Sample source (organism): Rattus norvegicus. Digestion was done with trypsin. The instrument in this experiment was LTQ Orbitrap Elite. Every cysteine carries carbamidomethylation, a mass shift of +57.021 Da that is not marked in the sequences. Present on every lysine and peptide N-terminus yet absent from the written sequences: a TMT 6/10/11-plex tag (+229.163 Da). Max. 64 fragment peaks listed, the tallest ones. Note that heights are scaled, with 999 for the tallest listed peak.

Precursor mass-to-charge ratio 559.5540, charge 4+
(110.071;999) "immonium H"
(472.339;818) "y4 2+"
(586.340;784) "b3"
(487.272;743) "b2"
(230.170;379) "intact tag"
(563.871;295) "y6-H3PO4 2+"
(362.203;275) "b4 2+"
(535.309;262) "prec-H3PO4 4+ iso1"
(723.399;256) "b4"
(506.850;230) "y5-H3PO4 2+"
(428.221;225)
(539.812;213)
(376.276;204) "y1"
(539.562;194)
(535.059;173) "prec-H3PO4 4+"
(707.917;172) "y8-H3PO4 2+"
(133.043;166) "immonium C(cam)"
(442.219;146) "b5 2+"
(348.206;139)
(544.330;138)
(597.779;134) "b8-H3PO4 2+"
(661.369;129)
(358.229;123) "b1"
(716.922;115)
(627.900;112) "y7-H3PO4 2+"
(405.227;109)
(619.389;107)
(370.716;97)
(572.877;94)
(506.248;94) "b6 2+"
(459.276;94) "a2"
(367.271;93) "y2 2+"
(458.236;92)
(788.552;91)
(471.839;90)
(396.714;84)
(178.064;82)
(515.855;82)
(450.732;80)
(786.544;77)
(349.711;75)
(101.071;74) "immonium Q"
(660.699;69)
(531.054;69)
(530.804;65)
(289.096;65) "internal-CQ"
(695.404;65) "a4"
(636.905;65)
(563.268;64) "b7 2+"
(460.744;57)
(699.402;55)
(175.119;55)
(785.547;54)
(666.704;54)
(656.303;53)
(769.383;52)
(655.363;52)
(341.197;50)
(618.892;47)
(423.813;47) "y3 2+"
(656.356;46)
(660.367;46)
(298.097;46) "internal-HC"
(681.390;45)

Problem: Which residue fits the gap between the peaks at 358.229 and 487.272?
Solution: The two peaks differ by 129.043; this matches glutamate (E), residue mass 129.043.

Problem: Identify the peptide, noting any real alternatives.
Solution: QEVHCQNS[+79.9663]PLKK (confident)

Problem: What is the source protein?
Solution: Anillin, actin binding protein (Anln, A0A8I6AE50), residues 455 to 466 (other genes whose proteins hold it: 2).